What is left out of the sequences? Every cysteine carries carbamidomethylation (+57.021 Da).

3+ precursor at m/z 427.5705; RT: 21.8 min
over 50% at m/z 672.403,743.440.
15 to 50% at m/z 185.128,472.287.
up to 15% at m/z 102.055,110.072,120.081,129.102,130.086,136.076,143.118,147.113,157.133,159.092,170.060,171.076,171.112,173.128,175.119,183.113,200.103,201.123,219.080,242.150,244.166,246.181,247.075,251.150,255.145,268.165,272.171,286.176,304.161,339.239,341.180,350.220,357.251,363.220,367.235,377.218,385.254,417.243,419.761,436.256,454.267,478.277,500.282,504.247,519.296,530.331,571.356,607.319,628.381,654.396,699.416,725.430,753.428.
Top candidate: IHVQSDAILER [90%]
Mods: none
Theoretical neutral mass: 1279.6884 Da
Precursor error: +1.0 ppm
Cleavages seen: 7 of 10
Precursor neutral mass: 1279.690 Da
Labelled peaks: 102.055 (immonium E), 110.072 (immonium H), 175.119 (y1), 251.150 (b2), 304.161 (y2), 350.220 (b3), 417.243 (y3), 478.277 (b4), 530.331 (y4)

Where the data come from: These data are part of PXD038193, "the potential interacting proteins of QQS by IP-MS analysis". The sample comes from Arabidopsis thaliana. Sample details: material: anthers; time: flower stage 12-15; genotype: QQS overexpression (35S:QQS-Flag); extract: anti-FLAG immunoprecipitation. Digestion: trypsin. MS instrument: LTQ | fragmentation: HCD.